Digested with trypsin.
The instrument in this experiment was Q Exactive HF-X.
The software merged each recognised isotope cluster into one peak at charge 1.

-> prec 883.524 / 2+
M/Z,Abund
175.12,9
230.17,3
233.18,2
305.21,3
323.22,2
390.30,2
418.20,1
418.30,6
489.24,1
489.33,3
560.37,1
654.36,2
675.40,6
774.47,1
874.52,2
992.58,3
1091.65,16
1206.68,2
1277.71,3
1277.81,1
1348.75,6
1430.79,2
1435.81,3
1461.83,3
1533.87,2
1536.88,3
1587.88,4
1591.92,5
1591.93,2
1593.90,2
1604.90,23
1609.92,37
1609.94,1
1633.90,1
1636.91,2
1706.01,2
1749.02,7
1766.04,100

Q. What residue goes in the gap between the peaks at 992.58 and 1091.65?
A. The separation is 99.07, consistent with valine (V) at residue mass 99.07.

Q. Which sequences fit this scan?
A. (tmtpro)-LAADVGK(tmtpro)AGAER
Confidence: 99%

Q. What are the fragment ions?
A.
y1 175.12
whole tag 305.21
a1 390.30
b1 418.30
b2 489.33
b3 560.37
b4 675.40
b5 774.47
precursor-H2O^2 874.52
y7 992.58
y8 1091.65
y9 1206.68
y10 1277.71
y11 1348.75
b11 1591.93
precursor 1766.04